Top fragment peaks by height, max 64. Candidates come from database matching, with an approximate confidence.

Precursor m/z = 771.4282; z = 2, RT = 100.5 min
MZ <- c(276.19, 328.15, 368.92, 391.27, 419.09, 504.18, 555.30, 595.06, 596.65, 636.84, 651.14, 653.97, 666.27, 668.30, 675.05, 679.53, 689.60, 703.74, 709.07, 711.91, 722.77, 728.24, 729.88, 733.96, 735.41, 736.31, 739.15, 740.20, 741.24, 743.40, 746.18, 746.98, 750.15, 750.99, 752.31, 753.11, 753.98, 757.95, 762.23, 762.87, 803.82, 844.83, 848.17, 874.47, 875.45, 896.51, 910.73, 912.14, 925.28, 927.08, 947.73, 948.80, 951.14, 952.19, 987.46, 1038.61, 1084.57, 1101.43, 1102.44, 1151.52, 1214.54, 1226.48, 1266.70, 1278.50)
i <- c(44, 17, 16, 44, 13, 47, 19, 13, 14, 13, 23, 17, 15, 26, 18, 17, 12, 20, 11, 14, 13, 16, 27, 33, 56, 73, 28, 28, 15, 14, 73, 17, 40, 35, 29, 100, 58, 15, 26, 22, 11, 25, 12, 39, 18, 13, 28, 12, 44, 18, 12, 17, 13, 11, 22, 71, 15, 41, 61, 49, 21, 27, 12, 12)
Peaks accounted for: 276.19 -> y2; 391.27 -> y3; 504.18 -> y4; 746.18 -> y6; 874.47 -> y7; 987.46 -> y8; 1101.43 -> y9; 1214.54 -> y10; 328.15 -> b3; 555.30 -> b5; 668.30 -> b6; 925.28 -> b8; 1038.61 -> b9; 1151.52 -> b10; 1266.70 -> b11; 728.24 -> y6-H2O; 1084.57 -> y9-NH3; 762.23 -> prec-H2O++; 875.45 -> y7 isotope
Proposed sequence: LDVINLQEILDTR
Chance of being right: 0.99
Calculated mass: 1540.8461 Da; Error: -2.7 ppm; Share of listed intensity explained: 37%; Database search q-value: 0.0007

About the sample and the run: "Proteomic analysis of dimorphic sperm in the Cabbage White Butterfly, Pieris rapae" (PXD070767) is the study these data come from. The origin of the sample is Pieris rapae rapae. Conditions of this sample: health: wild-caught adult male. Proteins were proteolysed with trypsin. Instrument = Orbitrap Fusion Lumos; fragmentation = CID. Fragment tolerance: 0.5 m/z.